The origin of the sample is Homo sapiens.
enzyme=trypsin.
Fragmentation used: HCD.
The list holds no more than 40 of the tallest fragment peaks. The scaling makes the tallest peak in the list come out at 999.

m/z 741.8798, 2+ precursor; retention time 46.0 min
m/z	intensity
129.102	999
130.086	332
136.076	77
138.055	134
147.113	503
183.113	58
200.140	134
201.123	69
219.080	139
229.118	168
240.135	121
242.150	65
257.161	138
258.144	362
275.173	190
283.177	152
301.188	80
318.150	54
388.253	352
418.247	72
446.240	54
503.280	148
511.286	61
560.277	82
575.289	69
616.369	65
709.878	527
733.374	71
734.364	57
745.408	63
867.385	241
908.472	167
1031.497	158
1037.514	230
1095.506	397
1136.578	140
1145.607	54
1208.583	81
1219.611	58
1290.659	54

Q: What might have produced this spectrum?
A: KAM(ox)VEYEIDLQK (confidence 0.99)

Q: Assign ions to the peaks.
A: y(1) at 147.113, y(2) at 275.173, y(3) at 388.253, y(4) at 503.280, y(5) at 616.369, y(6) at 745.408, y(7) at 908.472, y(8) at 1037.514, y(9) at 1136.578, b(2) at 200.140, b(4) at 446.240, b(5) at 575.289, b(7) at 867.385, b(9) at 1095.506, b(10) at 1208.583, y(1)-18 at 129.102, y(1)-17 at 130.086, y(2)-18 at 257.161, y(2)-17 at 258.144, y(9)-17^2 at 560.277, y(10)-64 at 1219.611, y(11)-64 at 1290.659, b(2)-17 at 183.113, b(3)-64 at 283.177, b(5)-64 at 511.286, b(9)-64 at 1031.497, a(4) at 418.247, parent-64^2 at 709.878, parent-17^2 at 733.374, internal VE-28 at 201.123, internal AM(ox) at 219.080, internal VE at 229.118, internal LQ at 242.150, internal AM(ox)V at 318.150, immonium Y at 136.076

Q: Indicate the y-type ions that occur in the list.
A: y1, y2, y3, y4, y5, y6, y7, y8 and y9.